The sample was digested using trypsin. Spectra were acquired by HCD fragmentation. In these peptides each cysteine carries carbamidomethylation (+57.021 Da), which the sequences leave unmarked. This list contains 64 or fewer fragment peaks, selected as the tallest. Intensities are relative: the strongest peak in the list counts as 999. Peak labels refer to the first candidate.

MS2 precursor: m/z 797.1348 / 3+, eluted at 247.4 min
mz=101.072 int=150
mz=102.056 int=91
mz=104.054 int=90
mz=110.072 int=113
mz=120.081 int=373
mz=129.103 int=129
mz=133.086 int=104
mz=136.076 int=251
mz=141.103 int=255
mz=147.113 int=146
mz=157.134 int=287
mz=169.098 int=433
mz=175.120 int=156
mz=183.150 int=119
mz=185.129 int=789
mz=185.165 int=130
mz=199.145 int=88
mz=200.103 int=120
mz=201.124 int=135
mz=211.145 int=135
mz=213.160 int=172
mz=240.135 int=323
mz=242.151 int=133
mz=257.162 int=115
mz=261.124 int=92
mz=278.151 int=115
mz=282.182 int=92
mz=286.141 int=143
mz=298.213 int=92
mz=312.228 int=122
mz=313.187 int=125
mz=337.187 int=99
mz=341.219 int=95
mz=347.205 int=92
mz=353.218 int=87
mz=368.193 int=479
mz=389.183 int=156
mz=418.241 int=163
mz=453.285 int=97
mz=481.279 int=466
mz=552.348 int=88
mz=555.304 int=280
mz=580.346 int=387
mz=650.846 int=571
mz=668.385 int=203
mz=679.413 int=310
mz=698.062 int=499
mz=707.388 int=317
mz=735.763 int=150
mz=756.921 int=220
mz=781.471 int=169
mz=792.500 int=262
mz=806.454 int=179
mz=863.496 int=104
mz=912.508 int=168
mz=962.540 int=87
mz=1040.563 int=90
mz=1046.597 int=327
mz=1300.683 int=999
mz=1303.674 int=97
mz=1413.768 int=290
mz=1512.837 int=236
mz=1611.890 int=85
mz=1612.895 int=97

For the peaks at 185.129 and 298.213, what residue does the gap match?
Peak-to-peak difference 113.084; matches leucine or isoleucine (L/I), residue mass 113.084.

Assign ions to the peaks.
y(1) +R (175.120) | y(3) +AT (347.205) | y(4) +A (418.241) | y(5) +H (555.304) | y(5)++ (278.151) | y(6) +L (668.385) | y(7) +L (781.471) | y(8) +M (912.508) | y(9) +Q (1040.563) | y(11) +PY (1300.683) | y(11)++ (650.846) | y(12) +L (1413.768) | y(12)++ (707.388) | y(13) +V (1512.837) | y(13)++ (756.921) | y(14) +V (1611.890) | y(14)++ (806.454) | y(17)++ +AQL (962.540) | y(19)++ +PA (1046.597) | y(19)+++ (698.062) | y(20)+++ +I (735.763) | b(2) +LA (185.129) | b(3) +I (298.213) | a(2) (157.134) | int(PA-CO) (141.103) | int(PA) (169.098) | int(IP-CO) (183.150) | int(LV-CO) (185.165) | int(VV) (199.145) | int(AQ) (200.103) | int(IP) (211.145) | int(LV) (213.160) | int(PAA) (240.135) | int(QL) (242.151) | int(PY) (261.124) | int(AIP) (282.182) | int(LVV) (312.228) | int(AQL) (313.187) | int(QLV) (341.219) | int(AIPA) (353.218) | int(PAAQ) (368.193) | int(PYQ) (389.183) | int(PAAQL) (481.279) | int(PAAQLV) (580.346) | imm. Q (101.072) | imm. M (104.054) | imm. H (110.072) | imm. Y (136.076) | y(14) M+1 (1612.895)

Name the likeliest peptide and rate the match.
LAIPAAQLVVLPYQMLLHAATR
Confidence: 99%